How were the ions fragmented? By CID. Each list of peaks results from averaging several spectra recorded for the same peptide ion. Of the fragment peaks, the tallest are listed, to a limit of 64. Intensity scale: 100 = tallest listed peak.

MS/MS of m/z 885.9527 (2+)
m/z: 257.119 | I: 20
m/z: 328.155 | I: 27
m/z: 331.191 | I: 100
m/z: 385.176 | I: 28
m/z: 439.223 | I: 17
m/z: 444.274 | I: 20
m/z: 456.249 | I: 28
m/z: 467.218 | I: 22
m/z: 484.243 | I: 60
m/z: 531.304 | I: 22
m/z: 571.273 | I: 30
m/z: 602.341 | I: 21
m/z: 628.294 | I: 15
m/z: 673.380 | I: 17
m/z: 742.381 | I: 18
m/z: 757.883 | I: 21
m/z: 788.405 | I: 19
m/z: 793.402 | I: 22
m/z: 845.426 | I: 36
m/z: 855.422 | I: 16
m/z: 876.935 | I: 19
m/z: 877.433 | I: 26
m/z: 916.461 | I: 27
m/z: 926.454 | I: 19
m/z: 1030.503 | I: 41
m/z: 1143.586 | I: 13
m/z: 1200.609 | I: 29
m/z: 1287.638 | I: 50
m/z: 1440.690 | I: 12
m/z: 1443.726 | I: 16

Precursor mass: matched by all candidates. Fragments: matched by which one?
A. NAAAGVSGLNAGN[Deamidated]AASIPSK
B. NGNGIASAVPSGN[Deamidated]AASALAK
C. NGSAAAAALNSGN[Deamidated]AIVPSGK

Best fit: A

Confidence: 0.99
Peak identities: 331.19 -> y3+; 484.24 -> b6+; 1287.64 -> y14+; 1030.50 -> y11+; 845.43 -> y9+; 571.27 -> b7+; 1200.61 -> y13+; 456.25 -> a6+; 385.18 -> b5+; 916.46 -> y10+; 328.16 -> b4+; 877.43 -> precursor-NH3++; 467.22 -> b6-NH3+; 531.30 -> y5+; 793.40 -> y18++; 602.34 -> y6+; 757.88 -> y17++; 257.12 -> b3+; 444.27 -> y4+; 926.45 -> b11+; 788.41 -> y8+; 876.94 -> precursor-H2O++; 673.38 -> y7+; 855.42 -> b10+; 1443.73 -> y16+; 628.29 -> b8+; 1143.59 -> y12+; 1440.69 -> b17+